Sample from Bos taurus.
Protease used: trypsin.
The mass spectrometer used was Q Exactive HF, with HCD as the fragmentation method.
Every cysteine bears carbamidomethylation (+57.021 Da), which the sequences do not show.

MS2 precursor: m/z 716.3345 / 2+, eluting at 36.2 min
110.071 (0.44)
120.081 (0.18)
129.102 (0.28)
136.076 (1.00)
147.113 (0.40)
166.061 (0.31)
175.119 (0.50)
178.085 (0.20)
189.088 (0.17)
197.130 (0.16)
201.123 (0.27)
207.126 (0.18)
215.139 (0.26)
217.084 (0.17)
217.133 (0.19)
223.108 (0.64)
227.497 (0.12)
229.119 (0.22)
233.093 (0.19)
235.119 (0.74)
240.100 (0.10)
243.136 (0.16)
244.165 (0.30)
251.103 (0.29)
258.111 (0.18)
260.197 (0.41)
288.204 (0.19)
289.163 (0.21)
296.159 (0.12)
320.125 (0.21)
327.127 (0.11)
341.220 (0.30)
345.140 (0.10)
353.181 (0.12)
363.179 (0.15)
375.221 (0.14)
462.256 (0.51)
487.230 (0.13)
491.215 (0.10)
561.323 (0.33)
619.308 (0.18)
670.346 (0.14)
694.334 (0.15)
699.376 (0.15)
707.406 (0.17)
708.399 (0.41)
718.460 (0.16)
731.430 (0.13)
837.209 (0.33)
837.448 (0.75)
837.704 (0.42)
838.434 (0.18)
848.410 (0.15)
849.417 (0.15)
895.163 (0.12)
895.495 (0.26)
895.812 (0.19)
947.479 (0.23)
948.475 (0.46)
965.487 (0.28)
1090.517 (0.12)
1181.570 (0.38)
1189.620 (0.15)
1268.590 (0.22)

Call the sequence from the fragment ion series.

Converting the precursor at m/z 716.3345 (2+) to neutral mass gives 1430.654 Da.

y series, C-terminal residue first, counted from water plus a proton (19.018):
y1 147.113: +128.095 = K
y2 260.197: +113.084 = L/I
y3 375.221: +115.024 = D
y4 462.256: +87.035 = S
y5 561.323: +99.067 = V
y6 708.399: +147.076 = F
y7 837.448: +129.049 = E
y? 1181.570: +344.122 = an unassigned stretch
y? 1268.590: +87.020 = S
Last y -> MH+ (whole peptide): 163.07 = Y

From these steps alone: YS<344.122>EFVSDLK. Read L as L or I.

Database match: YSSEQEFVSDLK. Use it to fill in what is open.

Gap 344.122 -> SEQ (344.133)
Total: 1430.657 Da calculated, 1430.654 Da from the precursor.

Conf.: firm
Peak labels:
ion	m/z
F immonium	120.081
y1-H2O	129.102
Y immonium	136.076
y1	147.113
int(SE-CO)	189.088
int(DL-CO)	201.123
int(SE)	217.084
a2	223.108
int(DL)	229.119
b2-H2O	233.093
int(EQ-H2O)	240.100
b2	251.103
int(EQ)	258.111
y2	260.197
b3-H2O	320.125
int(SEQ-H2O)	327.127
int(SEQ)	345.140
y3	375.221
y4	462.256
y5	561.323
y6	708.399
y7	837.448
y8-H2O	947.479
y8-NH3	948.475
y8	965.487
y10	1181.570
y11	1268.590